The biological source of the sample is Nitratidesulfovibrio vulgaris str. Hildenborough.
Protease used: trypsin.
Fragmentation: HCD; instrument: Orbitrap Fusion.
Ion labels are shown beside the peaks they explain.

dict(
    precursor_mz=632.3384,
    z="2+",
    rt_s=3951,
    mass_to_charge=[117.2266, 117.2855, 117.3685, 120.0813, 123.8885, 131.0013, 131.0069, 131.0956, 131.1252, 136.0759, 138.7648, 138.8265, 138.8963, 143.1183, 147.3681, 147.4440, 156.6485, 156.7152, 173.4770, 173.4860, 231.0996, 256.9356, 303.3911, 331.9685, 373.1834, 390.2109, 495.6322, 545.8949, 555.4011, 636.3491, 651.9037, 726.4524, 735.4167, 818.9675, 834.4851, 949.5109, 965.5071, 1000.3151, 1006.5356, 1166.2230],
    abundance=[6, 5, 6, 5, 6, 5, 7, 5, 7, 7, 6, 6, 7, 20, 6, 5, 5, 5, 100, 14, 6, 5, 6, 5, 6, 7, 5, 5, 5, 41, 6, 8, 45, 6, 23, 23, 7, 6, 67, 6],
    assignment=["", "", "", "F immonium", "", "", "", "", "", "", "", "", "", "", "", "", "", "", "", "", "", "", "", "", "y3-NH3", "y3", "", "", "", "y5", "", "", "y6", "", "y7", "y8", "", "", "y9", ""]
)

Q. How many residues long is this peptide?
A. Number of residues: 12.

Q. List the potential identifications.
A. SGIGDVVFVTNR 99%